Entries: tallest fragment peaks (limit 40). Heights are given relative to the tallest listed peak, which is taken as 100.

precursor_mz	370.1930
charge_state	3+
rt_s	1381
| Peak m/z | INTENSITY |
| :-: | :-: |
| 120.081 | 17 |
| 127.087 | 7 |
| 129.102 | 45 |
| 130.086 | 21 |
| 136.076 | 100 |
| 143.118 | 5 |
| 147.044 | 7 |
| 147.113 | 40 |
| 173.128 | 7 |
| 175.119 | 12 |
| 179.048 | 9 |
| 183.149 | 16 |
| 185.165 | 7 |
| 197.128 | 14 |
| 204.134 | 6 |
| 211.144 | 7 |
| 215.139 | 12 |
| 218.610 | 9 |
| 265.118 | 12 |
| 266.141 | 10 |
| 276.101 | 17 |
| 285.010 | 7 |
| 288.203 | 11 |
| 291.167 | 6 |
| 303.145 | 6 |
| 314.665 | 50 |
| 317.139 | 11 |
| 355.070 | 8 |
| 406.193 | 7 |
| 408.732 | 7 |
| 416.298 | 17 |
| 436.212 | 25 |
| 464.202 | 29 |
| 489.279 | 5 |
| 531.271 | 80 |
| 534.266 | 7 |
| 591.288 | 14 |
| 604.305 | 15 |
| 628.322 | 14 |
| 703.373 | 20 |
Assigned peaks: 136.08 = imm. Y, 129.10 = y1-H2O, 147.11 = y1, 130.09 = y1-NH3, 703.37 = y6, 604.31 = y5, 265.12 = a2, 408.73 = y7^2, 406.19 = b3, 204.13 = y2, 489.28 = y4
Interpretation: YELVDREGK [very strong]
Formula: C48H77N13O17 | Theoretical neutral mass: 1107.5560 Da | Error: +1.0 ppm | Intensity explained: 39% | Cleavages seen: 6 of 8 | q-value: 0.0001 | From protein: Fe2+/Zn2+ uptake regulation protein (Ferpe_0938, H9UC05) | Protein positions: 82-90 | Organism: Fervidobacterium pennivorans | Neutral mass: 1107.557 Da | Residues the ladder does not order: Y1-E2, R6-E7

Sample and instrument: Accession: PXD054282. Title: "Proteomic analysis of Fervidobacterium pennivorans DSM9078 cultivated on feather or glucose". Species sampled: Fervidobacterium pennivorans DSM 9078. The sample: strain: DSM 9078; genome: CP003260. Proteolysis was carried out with trypsin. Data were collected on Orbitrap Exploris 480.